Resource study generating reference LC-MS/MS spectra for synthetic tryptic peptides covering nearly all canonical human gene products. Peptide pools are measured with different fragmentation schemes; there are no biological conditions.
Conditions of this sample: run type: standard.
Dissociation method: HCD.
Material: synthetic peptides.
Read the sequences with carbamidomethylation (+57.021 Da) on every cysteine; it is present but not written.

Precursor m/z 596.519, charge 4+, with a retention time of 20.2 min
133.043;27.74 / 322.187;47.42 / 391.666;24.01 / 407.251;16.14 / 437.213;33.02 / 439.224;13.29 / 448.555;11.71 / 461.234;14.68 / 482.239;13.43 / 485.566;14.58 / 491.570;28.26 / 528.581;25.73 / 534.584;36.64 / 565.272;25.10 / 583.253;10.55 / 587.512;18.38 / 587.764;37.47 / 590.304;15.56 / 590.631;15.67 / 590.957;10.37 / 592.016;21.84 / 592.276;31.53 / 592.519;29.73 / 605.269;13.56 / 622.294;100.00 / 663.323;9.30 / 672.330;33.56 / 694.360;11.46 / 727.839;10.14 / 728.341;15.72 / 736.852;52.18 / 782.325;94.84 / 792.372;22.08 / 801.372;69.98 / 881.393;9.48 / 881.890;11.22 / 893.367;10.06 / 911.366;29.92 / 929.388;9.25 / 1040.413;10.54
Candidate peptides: {"RIHTGEKPYTCEECGQDFR": "99%"}
Modifications: only the fixed ones
Formula: C99H151N31O34S2
Bonds covered: 9 of 18
Neutral mass: 2382.047 Da
Annotation: 133.04: imm(C(cam)), 322.19: y2+, 391.67: y6++, 407.25: b3+, 437.21: y3+, 448.56: b11+++, 491.57: b12+++, 534.58: b13+++, 565.27: y4+, 592.02: prec-H2O++++, 605.27: y5-NH3+, 622.29: y5+, 663.32: b11-H2O++, 672.33: b11++, 694.36: b6+, 727.84: b12-H2O++, 728.34: b12-NH3++, 736.85: b12++, 782.33: y6+, 792.37: b13-H2O++, 801.37: b13++, 881.39: b14++, 881.89: b14++ 13C, 911.37: y7+, 929.39: y15-H2O++, 1040.41: y8+